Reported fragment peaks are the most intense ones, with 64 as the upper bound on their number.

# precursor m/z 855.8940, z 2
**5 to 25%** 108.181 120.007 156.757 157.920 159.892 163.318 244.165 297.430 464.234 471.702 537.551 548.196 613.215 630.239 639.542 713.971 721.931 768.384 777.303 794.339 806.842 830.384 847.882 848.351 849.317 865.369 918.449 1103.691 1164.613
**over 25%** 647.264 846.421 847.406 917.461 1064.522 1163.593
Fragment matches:
y4: 464.23
y8: 846.42
y9 +A: 917.46
y10 +F: 1064.52
y11 +V: 1163.59
b5: 548.20
b6 +V: 647.26
b7 +F: 794.34
b8 +A: 865.37
b6-17: 630.24
b7-17: 777.30
b8-17: 848.35
Possible identities:
  LGNNC[Methylthio]VFAPADVTSEK | 0.90
Mods: methylthio (MMTS) blocking on C5; Elemental formula: C72H115N19O25S2; Calculated mass: 1709.7753 Da; Precursor error: -1.1 ppm; Backbone bonds with an ion: 5 of 15; From protein: 3-hydroxyacyl-CoA dehydrogenase type-2 (HSD17B10, Q99714); Position in protein: 54-69; Protein's organism: Homo sapiens; Measured neutral mass: 1709.773 Da

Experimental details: The material is from Homo sapiens. Proteolysis was carried out with trypsin. Instrument used: Q Exactive HF-X.